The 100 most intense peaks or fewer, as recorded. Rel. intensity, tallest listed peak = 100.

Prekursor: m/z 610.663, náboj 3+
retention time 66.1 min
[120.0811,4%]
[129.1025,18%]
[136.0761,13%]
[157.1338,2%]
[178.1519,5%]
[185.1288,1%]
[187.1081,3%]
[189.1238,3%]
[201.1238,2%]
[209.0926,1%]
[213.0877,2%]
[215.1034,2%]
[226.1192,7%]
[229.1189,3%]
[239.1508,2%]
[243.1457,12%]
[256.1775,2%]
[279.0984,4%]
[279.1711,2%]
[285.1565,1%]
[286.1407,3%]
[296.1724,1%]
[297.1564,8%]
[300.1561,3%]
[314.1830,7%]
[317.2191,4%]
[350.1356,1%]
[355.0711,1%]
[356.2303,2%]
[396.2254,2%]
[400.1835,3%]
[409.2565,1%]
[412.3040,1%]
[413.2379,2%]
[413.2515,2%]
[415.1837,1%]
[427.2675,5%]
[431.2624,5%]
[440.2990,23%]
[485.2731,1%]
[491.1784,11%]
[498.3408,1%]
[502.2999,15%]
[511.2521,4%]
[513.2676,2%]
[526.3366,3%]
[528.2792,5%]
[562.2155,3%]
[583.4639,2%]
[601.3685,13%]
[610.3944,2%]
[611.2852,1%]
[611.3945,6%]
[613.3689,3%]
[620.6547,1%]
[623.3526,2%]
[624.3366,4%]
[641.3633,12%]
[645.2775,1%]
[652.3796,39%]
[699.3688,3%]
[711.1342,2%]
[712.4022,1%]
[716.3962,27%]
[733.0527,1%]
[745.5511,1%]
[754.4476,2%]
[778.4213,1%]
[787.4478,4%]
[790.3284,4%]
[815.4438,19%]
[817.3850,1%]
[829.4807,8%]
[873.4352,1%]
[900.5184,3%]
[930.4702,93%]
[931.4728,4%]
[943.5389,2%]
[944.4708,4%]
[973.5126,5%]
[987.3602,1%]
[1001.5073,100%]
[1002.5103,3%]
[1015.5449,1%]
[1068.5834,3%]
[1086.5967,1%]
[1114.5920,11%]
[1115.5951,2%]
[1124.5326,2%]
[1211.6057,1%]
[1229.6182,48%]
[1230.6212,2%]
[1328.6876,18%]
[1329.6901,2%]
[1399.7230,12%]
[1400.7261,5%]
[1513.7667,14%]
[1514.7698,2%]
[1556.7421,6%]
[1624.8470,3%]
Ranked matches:
#1 VRLAPDYDALDVANKIG (99%)
Modified residues: none | Formula: C81H132N22O26 | Monoisotopic mass: 1828.9683 Da | Matched intensity: 82% | Cleavages seen: 12 of 16 | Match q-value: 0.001 | Protein's organism: Homo sapiens
Assigned peaks: y2 189.12, y3 317.22, y4 431.26, y5 502.30, y6 601.37, y7 716.40, y8 829.48, y9 900.52, y10 1015.54, b2 256.18, b4 440.30, b6 652.38, b7 815.44, b8 930.47, b9 1001.51, b10 1114.59, b11 1229.62, b12 1328.69, b13 1399.72, b14 1513.77, y4-H2O 413.25, y5-NH3 485.27, y7-NH3 699.37, b2-NH3 239.15, b2-NH3^2+ 120.08, b11-H2O 1211.61, b15-NH3 1624.85, a4 412.30, a7 787.45, a9 973.51, a10 1086.60, internal-LA-CO 157.13, internal-LA 185.13, internal-DV-CO 187.11, internal-LD-CO 201.12, internal-PD 213.09, internal-DV 215.10, internal-LD 229.12, internal-NK 243.15, internal-DY 279.10, internal-VAN 285.16, internal-DVA 286.14, internal-DAL 300.16, internal-ANK 314.18, internal-YDA 350.14, internal-NKI 356.23, internal-DVAN 400.18, internal-DALD 415.18, internal-ANKI 427.27, internal-PDYD 491.18, internal-PDYDA 562.22, imm. Y 136.08, b8 M+1 931.47, b9 M+1 1002.51, b10 M+1 1115.60, b11 M+1 1230.62, b12 M+1 1329.69, b13 M+1 1400.73, b14 M+1 1514.77

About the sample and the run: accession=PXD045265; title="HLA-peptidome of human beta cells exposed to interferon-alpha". Sample from Homo sapiens. Experimental condition: strain: ECN90 beta-cell line; material: pancreatic beta cells; treatment: interferon-alpha; fraction: odd HPLC fractions pool. Was there a digestion step? No, the peptides were measured without protease treatment. Analysis was carried out on Q Exactive HF.